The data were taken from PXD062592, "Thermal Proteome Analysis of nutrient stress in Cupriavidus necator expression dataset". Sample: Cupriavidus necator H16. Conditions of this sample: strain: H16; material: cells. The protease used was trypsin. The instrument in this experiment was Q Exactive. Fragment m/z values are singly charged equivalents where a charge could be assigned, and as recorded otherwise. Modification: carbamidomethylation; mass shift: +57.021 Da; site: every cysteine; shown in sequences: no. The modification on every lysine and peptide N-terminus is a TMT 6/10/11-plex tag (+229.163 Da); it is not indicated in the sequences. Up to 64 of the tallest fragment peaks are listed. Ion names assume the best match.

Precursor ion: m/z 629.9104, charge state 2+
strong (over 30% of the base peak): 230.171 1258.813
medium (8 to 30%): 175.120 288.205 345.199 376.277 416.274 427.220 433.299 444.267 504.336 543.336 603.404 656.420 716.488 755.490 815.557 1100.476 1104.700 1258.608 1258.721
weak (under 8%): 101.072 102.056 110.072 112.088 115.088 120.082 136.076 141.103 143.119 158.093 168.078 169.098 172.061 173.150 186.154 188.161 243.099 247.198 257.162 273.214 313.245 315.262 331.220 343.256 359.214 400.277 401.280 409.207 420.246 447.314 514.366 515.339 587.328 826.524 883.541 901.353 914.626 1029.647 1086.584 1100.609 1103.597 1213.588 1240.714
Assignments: 230.171 cleaved tag, 345.199 b1, 376.277 y1, 416.274 a2, 433.299 y2, 444.267 b2, 504.336 y3, 515.339 a3, 543.336 b3, 603.404 y4, 656.420 b4, 716.488 y5, 755.490 b5, 815.557 y6, 826.524 b6, 883.541 b7, 914.626 y7, 1258.813 prec
What it could be:
#1 DVVLVAGK, 99%
Modified residues: only the fixed ones | Chemical formula: C52[13C]8H105N11[15N]2O15 | Calculated mass: 1257.8062 Da | Matched intensity: 60% | Bonds covered: 7 of 7 | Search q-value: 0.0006 | Organism: Cupriavidus necator | Measured neutral mass: 1257.806 Da | Cleavage: one end was not made by the enzyme